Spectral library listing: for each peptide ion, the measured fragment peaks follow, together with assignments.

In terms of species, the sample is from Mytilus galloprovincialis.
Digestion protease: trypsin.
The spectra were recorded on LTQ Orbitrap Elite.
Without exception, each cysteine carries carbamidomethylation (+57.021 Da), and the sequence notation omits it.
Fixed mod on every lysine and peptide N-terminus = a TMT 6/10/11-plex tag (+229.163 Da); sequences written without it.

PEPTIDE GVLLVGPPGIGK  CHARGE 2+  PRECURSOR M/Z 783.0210
110.07/142
111.33/21
115.33/20
120.08/38
136.08/44
137.97/17
155.08/59 <internal GP>
159.09/19
159.13/17
173.15/41
177.56/16
186.15/34
188.16/79
199.18/17 <internal LL-CO>
205.96/20
213.16/28 <internal VL>
227.18/21 <internal LL>
228.14/18 <internal GIG>
230.17/739 <cleaved tag>
233.88/18
239.73/17
248.18/279
249.01/19
252.14/58 <internal GPP>
253.24/639
253.26/720
255.25/735
255.26/665
257.26/745
259.20/52 <a1>
259.26/566
259.28/609
275.17/17
287.19/271 <b1>
295.03/18
303.45/21
309.16/48 <internal GPPG>
311.20/21
337.22/37
358.27/395 <a2>
361.46/16
365.22/29 <internal PPGI>
376.28/231 <y1>
385.28/31
386.26/674 <b2>
394.25/41
411.27/19
422.24/40 <internal PPGIG>
433.30/304 <y2>
440.13/18
440.25/35
455.36/30
471.35/181 <a3>
499.35/999 <b3>
507.28/41
519.71/19
542.33/26
542.55/19
546.38/62 <y3>
555.40/20
568.44/22
570.17/21
570.39/18
584.44/240 <a4>
603.41/104 <y4>
612.43/718 <b4>
625.37/26
640.39/40
642.39/69
670.68/23
682.11/20
683.50/54 <a5>
694.56/20
695.96/21
696.40/36
698.40/37
700.46/406 <y5>
711.28/20
711.50/242 <b5>
732.40/29
763.55/29
768.52/285 <b6>
786.78/23
796.47/25
797.51/462 <y6>
802.93/25
831.54/26
854.53/529 <y7>
922.49/22
953.61/122 <y8>
982.09/26
1047.40/35
1066.68/45 <y9>
1152.79/26
1219.73/28
1267.61/32
1351.05/33
1407.89/43
1452.30/28
1500.87/31
Estimated confidence: 99%

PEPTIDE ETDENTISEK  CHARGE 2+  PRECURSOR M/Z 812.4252
101.10/12
148.11/11
155.13/11
159.13/20
173.15/57
175.16/23
186.15/40
188.16/99
189.09/21
195.08/15
217.08/15
229.17/23
230.17/904 <cleaved tag>
253.24/835
253.25/687
255.25/794
255.26/795
257.27/922
259.27/999
311.24/15
327.13/14 <internal ENT-H2O>
330.27/16
331.22/208 <a1>
331.25/22
345.14/14 <internal ENT>
346.12/24 <internal TDE>
351.31/58
358.12/12
359.21/267 <b1>
376.27/261 <y1>
432.26/46 <a2>
438.23/13
442.16/12
460.17/32 <internal TDEN>
460.26/58 <b2>
477.28/22
478.27/20
503.30/36
505.32/86 <y2>
509.77/11
531.26/19
537.45/11
543.20/33
548.20/11
557.27/21 <b3-H2O>
561.21/18
562.26/11
574.28/14 <y8-NH3^2>
575.29/412 <b3>
592.35/326 <y3>
644.23/12
669.32/16
674.47/12
676.33/77 <a4>
702.97/13
704.33/170 <b4>
705.43/114 <y4>
721.35/27
725.83/14
773.34/13
780.55/13
788.47/17 <y5-H2O>
790.37/89 <a5>
806.48/65 <y5>
818.37/254 <b5>
839.65/15
869.44/14
875.39/92
884.80/14
886.46/19
891.42/154 <a6>
901.41/79 <b6-H2O>
902.40/25 <b6-NH3>
919.42/291 <b6>
920.51/45 <y6>
987.78/15
988.47/22
1004.50/33 <a7>
1014.48/39 <b7-H2O>
1015.47/15 <b7-NH3>
1032.50/112 <b7>
1049.57/77 <y7>
1101.51/18
1119.53/62 <b8>
1164.57/31
1213.52/18
1222.62/17
1248.57/44 <b9>
1265.62/34
1266.58/42
1332.38/18
1394.67/28
1418.18/19
1448.67/82
1450.69/28
1456.99/17
1465.69/53
1466.72/288
1468.73/36
1502.18/18
Estimated confidence: 99%